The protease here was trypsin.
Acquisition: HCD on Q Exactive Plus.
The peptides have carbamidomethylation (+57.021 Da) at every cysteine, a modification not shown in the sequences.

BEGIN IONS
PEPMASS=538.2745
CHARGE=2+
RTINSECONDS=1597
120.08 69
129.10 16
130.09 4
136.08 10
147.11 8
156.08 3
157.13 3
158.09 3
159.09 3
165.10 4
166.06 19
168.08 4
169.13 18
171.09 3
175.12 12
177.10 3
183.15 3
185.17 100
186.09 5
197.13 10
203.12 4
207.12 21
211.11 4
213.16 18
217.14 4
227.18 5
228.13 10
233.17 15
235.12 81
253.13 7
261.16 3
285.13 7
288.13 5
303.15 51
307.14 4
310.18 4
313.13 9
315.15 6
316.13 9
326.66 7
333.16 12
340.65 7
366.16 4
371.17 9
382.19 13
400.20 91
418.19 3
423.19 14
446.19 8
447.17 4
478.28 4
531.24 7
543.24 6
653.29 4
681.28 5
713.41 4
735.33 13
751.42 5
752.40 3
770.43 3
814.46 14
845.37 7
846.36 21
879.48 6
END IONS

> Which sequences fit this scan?
LVQGFMPHF
Conf.: confident
Next best: nothing close

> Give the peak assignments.
185.17 [a2+], 400.20 [y3+], 235.12 [internal PH], 120.08 [imm. F], 303.15 [y2+], 846.36 [y7-NH3+], 207.12 [internal PH-CO], 213.16 [b2+], 382.19 [y3-H2O+], 735.33 [y6+], 333.16 [internal QGF], 228.13 [internal VQ], 531.24 [y4+], 285.13 [y2-H2O+], 186.09 [internal QG], 366.16 [internal MPH], 158.09 [internal QG-CO]

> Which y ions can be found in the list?
y2, y3, y4 and y6.

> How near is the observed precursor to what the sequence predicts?
That is an error of +2.2 ppm, since the calculated m/z is 538.2733.